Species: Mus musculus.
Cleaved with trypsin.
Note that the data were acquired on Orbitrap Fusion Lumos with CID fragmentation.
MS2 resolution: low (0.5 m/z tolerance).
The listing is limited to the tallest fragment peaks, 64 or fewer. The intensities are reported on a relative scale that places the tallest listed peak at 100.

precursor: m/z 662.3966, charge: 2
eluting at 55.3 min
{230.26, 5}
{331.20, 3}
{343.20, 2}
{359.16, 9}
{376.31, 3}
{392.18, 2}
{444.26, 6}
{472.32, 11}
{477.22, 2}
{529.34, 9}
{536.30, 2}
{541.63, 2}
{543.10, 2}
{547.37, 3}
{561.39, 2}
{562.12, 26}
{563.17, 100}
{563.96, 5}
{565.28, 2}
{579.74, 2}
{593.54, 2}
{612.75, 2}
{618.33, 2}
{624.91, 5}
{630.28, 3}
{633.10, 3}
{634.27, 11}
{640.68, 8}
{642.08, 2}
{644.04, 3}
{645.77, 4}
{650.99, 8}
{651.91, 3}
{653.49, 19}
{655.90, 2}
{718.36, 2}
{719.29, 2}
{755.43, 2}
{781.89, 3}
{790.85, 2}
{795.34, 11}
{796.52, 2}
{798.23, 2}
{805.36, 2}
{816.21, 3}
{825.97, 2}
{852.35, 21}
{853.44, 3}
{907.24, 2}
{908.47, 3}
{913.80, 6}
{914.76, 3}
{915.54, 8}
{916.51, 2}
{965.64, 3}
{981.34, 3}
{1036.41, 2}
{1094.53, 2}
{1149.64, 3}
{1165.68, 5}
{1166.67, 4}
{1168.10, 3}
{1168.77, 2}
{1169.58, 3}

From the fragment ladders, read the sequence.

The precursor, m/z 662.3966 with charge state 2+, has neutral mass 1322.779 Da.

y ladder, read from the C-terminal end, beginning with water plus a proton (19.018):
y 529.34: +510.32 = a gap of unknown composition
y 755.43: +226.09 = perhaps E + P, or L/I + L/I (order unknown)
y 852.35: +96.92 = P
y 965.64: +113.29 = L/I
From the final y ion to the full peptide (MH+): 358.15 = E with the terminal +229.16

With a proton (1.007) as the starting point, the b ladder from the N-terminus reads:
b1 359.16: +358.15 = E with the terminal +229.16
b2 472.32: +113.16 = L/I
b 795.34: +323.02 = perhaps C(+57.02) + Y, or H + W (order unknown)
b 908.47: +113.13 = L/I
b 1036.41: +127.94 = Q
b 1149.64: +113.23 = L/I
Step from the last b ion to MH+ less water: 156.14 = R

Result: [+229.1629]-ELP{226.09}LQLR, incomplete where a mass is shown. L is written for L/I.

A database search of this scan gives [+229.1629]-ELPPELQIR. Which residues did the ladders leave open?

- PE: calculated 226.095, observed 226.09
Calculated mass 1322.776 Da; observed 1322.779 Da.

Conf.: 99%
Fragment assignments: [(529.34, "y4"), (755.43, "y6 +PE"), (852.35, "y7 +P"), (965.64, "y8 +L"), (359.16, "b1 +[+229.1629]-E"), (472.32, "b2 +L"), (795.34, "b5 +PPE"), (908.47, "b6 +L"), (1036.41, "b7 +Q"), (1149.64, "b8 +I"), (331.20, "a1"), (444.26, "a2"), (653.49, "precursor-H2O^2"), (796.52, "b5 M+1"), (853.44, "y7 M+1")]